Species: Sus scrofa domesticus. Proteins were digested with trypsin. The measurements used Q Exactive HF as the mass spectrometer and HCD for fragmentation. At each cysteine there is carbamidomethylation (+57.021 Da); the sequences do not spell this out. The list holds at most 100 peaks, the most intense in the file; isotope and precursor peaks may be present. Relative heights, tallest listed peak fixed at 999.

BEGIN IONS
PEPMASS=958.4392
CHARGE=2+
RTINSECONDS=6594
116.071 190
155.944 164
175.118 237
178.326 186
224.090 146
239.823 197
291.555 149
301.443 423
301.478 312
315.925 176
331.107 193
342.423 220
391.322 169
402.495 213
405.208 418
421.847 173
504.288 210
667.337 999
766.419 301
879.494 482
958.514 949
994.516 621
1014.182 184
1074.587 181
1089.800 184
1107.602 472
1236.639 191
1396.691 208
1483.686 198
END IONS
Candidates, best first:
#1 STEDSCELDLVYVTER: 0.90
Mods: only the fixed ones
Chemical formula: C79H126N20O33S
Precursor mass error: +6.3 ppm
Matched intensity: 50%
Bonds covered: 11 of 15
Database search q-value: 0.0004
Observed mass: 1914.864 Da
Residues whose order the peaks leave open: S1-D4, T14-E15
Peaks accounted for: 175.118 (y1), 405.208 (y3), 504.288 (y4), 667.337 (y5), 766.419 (y6), 879.494 (y7), 994.516 (y8), 1107.602 (y9), 1236.639 (y10), 1396.691 (y11), 1483.686 (y12)